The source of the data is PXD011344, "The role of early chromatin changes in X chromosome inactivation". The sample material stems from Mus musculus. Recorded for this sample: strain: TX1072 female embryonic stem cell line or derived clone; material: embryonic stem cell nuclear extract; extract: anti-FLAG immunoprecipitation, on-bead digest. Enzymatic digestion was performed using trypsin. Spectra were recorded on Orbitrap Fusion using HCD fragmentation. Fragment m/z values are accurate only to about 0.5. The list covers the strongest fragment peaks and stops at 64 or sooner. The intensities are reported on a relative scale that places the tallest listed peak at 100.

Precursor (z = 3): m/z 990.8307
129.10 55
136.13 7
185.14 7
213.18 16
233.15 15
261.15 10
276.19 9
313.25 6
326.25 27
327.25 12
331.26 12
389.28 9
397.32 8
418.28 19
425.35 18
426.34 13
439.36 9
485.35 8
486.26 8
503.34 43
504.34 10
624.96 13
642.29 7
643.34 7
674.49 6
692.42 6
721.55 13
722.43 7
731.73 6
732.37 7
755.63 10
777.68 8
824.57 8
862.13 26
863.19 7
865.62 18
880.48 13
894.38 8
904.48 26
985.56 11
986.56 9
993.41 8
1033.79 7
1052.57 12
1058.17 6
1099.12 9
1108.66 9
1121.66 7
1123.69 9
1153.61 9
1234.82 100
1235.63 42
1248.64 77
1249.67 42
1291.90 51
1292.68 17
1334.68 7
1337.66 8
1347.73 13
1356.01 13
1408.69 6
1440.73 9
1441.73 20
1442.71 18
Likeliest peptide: LFKNPCAMFASGEVKVPVGDSFLDSPSK [fairly confident]
Modifications: none
Chemical formula: C134H208N32O40S2
Theoretical neutral mass: 2969.4667 Da
Mass error: +1.2 ppm
Share of listed intensity explained: 59%
Protein: Supervillin (Svil, Q8K4L3)
Residues whose order the peaks leave open: L1-F2, P5-A7, F9-A10, S11-K15, P17-D20, F22-D24, P26-K28
Ions assigned: y3 = 331.26, y4 = 418.28, y7 2+ = 397.32, y8 = 880.48, y12 = 1248.64, y12 2+ = 624.96, y13 = 1347.73, y13 2+ = 674.49, y20 2+ = 1033.79, y21 2+ = 1099.12, y24 2+ = 1234.82, y25 2+ = 1291.90, y26 2+ = 1356.01, y26 3+ = 904.48, b2 = 261.15, b3 = 389.28, b4 = 503.34, b10 = 1123.69, b16 2+ = 862.13, y1-H2O = 129.10, y3-H2O = 313.25, b4-H2O = 485.35, a2 = 233.15, y10 or b9 = 1052.57, b4 M+1 = 504.34, y12 M+1 = 1249.67